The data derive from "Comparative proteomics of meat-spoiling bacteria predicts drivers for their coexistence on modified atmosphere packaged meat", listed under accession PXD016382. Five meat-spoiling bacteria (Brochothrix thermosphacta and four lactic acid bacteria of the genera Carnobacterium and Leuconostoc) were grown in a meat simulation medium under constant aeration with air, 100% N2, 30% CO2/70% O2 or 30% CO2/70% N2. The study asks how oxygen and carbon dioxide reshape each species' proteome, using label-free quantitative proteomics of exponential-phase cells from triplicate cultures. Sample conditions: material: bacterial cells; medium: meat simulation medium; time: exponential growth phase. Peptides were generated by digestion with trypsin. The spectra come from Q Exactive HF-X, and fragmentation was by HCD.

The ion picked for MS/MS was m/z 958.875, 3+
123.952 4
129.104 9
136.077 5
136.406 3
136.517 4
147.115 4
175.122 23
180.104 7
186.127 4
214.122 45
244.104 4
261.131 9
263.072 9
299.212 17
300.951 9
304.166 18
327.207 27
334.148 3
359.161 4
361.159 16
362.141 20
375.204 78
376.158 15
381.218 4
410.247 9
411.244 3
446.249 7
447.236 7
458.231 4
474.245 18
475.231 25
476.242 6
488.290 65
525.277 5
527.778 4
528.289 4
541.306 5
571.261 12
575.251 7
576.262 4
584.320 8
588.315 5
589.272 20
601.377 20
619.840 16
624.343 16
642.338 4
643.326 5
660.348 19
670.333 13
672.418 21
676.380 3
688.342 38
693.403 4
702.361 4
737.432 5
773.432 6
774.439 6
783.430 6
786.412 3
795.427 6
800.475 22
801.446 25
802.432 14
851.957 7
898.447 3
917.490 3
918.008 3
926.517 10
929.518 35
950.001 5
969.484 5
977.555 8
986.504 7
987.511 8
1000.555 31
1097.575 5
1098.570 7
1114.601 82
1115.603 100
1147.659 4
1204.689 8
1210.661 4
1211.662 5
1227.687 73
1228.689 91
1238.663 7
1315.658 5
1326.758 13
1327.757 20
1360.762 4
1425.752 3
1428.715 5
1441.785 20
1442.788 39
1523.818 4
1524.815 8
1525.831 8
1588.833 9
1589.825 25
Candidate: (+57.02)-VSDVKPGQWLAIYGVGGLGNLALQYAK - 40% / none of these - 60%
Neutral mass: 2873.603 Da
Assigned peaks: 129.104 a1, 136.077 imm(Y), 147.115 y1, 359.161 b3, 381.218 y3, 458.231 b4, 527.778 b9++, 584.320 b10++, 619.840 b11++, 676.380 b12++, 693.403 y6, 786.412 b14++, 977.555 y9, 1147.659 y11, 1204.689 y12, 1238.663 b11, 1360.762 y14